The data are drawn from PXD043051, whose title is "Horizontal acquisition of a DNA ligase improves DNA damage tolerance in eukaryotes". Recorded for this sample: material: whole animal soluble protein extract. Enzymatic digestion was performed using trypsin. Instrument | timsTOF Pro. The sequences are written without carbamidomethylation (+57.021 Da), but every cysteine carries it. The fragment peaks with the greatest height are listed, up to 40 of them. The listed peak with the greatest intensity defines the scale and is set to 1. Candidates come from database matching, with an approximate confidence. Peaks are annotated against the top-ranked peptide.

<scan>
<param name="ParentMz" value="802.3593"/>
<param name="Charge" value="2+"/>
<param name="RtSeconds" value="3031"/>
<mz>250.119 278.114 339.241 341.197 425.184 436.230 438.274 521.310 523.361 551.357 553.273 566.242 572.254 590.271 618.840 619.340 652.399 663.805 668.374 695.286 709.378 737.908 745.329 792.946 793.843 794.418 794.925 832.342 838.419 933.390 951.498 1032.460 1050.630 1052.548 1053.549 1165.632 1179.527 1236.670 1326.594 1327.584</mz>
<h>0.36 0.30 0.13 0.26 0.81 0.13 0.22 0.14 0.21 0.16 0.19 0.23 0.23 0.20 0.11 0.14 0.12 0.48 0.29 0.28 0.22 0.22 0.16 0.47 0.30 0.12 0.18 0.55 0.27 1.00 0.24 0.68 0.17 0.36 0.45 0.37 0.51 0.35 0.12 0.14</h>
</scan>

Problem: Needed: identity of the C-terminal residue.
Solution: Arginine, R.

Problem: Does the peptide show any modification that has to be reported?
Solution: No modification to report.

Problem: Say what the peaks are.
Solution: {"y4": 566.242, "y5 +E": 695.286, "y6 +H": 832.342, "y7 +T": 933.390, "y8 +V": 1032.460, "y9 +F": 1179.527, "y9²⁺": 590.271, "y10 +F": 1326.594, "y10²⁺": 663.805, "y11²⁺ +Y": 745.329, "b2 +NY": 278.114, "b3 +F": 425.184, "b4 +F": 572.254, "a2": 250.119, "parent-NH3²⁺": 793.843}

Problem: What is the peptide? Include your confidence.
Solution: NYFFVTHEEMMR (0.99)

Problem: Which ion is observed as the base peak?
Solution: m/z 933.390, ion y7, the last 7 residues (THEEMMR), charge 1+.